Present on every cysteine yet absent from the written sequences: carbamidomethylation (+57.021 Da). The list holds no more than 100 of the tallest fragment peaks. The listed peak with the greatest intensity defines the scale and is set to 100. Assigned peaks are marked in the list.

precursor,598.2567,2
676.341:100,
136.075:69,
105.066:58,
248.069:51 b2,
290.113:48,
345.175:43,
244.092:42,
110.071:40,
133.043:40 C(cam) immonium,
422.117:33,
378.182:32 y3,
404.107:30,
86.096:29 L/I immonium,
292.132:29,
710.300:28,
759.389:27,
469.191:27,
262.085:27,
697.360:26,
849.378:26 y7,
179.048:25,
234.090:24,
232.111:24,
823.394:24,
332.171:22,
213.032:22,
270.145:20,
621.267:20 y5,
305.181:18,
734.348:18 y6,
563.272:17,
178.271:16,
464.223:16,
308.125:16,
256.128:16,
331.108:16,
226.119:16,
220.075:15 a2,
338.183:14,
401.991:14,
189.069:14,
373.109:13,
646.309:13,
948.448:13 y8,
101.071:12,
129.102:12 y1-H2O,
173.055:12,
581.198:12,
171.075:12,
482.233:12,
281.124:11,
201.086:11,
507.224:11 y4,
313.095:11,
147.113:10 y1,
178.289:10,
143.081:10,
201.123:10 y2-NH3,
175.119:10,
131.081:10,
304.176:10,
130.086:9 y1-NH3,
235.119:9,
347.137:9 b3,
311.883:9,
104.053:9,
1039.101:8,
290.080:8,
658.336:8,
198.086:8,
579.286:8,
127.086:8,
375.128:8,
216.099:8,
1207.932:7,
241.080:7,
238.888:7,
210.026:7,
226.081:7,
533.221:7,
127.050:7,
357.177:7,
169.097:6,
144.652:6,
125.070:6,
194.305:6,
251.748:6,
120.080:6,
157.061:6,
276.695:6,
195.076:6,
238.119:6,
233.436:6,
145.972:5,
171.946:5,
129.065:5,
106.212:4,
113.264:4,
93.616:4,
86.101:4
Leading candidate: SCVDLNECAK, secure, 99%
Formula: C46H78N14O19S2; Monoisotopic mass: 1194.5009 Da; Precursor error: -1.7 ppm; Matched intensity: 18%; Bond coverage: 7 of 9; Protein's organism: Homo sapiens; Order not fixed by the main ion series: S1-C2, C8-A9

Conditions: The sample was taken from Homo sapiens. Sample conditions: material: conditioned medium; strain: follower subpopulation. The peptides result from digestion with trypsin. MS2 spectra: HCD, acquired on Thermo Orbitrap Fusion Lumos Tribrid.